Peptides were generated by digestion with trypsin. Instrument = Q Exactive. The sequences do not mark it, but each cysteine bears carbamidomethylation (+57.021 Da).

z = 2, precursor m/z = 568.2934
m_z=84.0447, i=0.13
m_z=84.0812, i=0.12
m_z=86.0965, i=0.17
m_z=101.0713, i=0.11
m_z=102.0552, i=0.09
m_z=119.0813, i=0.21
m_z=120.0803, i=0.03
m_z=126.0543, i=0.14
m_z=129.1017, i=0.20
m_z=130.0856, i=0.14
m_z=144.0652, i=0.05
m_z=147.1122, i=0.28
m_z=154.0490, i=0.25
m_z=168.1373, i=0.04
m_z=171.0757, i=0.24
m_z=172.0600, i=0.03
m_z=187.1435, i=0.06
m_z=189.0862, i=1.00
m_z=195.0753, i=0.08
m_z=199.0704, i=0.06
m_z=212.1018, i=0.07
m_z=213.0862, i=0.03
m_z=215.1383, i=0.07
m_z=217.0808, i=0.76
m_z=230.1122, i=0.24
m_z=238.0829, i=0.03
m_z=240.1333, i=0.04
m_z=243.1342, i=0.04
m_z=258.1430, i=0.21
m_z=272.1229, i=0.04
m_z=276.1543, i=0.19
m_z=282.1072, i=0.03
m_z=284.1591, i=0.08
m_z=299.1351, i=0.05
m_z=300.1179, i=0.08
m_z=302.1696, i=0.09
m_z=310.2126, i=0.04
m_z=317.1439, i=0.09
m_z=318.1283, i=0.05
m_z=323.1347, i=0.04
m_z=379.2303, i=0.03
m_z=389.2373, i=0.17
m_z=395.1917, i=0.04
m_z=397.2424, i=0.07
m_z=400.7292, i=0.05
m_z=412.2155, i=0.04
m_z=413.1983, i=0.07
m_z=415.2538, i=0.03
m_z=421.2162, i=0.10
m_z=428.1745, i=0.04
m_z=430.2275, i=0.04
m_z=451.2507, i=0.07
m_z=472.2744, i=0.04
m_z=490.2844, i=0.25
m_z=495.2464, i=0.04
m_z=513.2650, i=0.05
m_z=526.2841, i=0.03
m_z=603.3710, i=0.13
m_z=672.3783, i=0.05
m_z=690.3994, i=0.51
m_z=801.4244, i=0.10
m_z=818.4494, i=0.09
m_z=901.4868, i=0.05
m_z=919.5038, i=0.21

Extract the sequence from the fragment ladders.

For precursor m/z 568.2934 and charge 2+: neutral mass 1134.572 Da.

We read the y series from the C-terminus, starting from water plus a proton (19.018):
y1 147.1122: +128.0944 = K
y2 276.1543: +129.0421 = E
y3 389.2373: +113.0830 = L/I
y4 490.2844: +101.0471 = T
y5 603.3710: +113.0866 = L/I
y6 690.3994: +87.0284 = S
y8 919.5038: +229.1044 = a gap (could be Q + T, in either order)
Delta (MH+ - last y): 216.08 = a gap (could be D + T, or E + S, in either order)

b fragments, read from the N-terminus, starting with one proton (1.007):
b2 217.0808: +216.0735 = a gap (could be D + T, or E + S, in either order)
b3 318.1283: +101.0475 = T

Across the two ladders, b 318.1283 to the complement of y 690.3994: 128.06 = Q

So far the sequence reads (216.0735 Da)TQSLTLEK, with masses in place of the unread parts. I and L are not distinguished.

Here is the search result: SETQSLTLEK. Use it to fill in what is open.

216.0735: SE, 216.075 by calculation
Whole peptide: calculated 1134.577 Da, measured 1134.572.

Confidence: 99%
Assignments: {"84.0447": "imm E-H2O", "84.0812": "imm K-NH3", "86.0965": "imm L/I", "101.0713": "imm Q", "102.0552": "imm E", "129.1017": "y1-H2O", "130.0856": "y1-NH3", "147.1122": "y1", "187.1435": "internal LT-CO", "189.0862": "a2", "199.0704": "b2-H2O", "212.1018": "internal TQ-H2O", "215.1383": "internal LT", "217.0808": "b2", "230.1122": "internal TQ", "243.1342": "internal LE", "258.1430": "y2-H2O", "276.1543": "y2", "284.1591": "internal SLT-H2O", "299.1351": "internal TQS-H2O", "300.1179": "b3-H2O", "302.1696": "internal SLT", "317.1439": "internal TQS", "318.1283": "b3", "389.2373": "y3", "400.7292": "y7-H2O++", "415.2538": "internal SLTL", "428.1745": "b4-H2O", "430.2275": "internal TQSL", "451.2507": "y8-H2O++", "472.2744": "y4-H2O", "490.2844": "y4", "603.3710": "y5", "690.3994": "y6", "801.4244": "y7-NH3", "901.4868": "y8-H2O", "919.5038": "y8"}